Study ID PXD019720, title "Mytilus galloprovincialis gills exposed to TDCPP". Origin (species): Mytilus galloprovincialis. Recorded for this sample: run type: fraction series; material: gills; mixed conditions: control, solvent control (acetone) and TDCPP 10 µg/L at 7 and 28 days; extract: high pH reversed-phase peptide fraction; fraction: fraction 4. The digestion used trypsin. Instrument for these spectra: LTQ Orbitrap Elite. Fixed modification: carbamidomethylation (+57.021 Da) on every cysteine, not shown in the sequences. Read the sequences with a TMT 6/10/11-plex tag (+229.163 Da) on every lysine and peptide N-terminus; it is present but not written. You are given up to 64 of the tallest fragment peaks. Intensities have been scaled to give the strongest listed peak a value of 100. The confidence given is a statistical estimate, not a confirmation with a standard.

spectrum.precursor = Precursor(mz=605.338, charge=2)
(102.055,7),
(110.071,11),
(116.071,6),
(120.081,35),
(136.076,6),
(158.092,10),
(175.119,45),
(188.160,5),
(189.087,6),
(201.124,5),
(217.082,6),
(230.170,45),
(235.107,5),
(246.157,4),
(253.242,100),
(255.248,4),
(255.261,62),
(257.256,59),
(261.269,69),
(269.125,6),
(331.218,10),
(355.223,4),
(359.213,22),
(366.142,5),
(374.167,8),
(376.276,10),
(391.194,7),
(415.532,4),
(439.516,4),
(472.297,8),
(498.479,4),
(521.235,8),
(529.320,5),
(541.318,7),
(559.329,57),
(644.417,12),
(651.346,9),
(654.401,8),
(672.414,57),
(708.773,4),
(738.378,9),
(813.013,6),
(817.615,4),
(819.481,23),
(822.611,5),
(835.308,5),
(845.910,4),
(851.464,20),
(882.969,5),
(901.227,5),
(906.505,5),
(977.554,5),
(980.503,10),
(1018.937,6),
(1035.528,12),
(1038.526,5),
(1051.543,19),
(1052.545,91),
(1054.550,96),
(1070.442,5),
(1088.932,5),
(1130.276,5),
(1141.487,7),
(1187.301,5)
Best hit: ELSLFTDR
Posterior probability: 0.99
Could also be: none close
Modified residues: only the fixed ones
Chemical formula: C51[13C]4H89N12[15N]O17
Calculated monoisotopic mass: 1208.6604 Da
Backbone bonds with an ion: 6 of 7
Precursor neutral mass: 1208.661 Da
Order taken from the database: T6-D7
Peaks accounted for:
- y1, 175.119
- y3, 391.194
- y5, 651.346
- y6, 738.378
- y7, 851.464
- b1, 359.213
- b2, 472.297
- b3, 559.329
- b4, 672.414
- b5, 819.481
- y1-NH3, 158.092
- y3-NH3, 374.167
- y4-NH3, 521.235
- b3-H2O, 541.318
- b4-H2O, 654.401
- a1, 331.218
- a4, 644.417
- Imm-E, 102.055
- Imm-F, 120.081
- tag ion, 230.170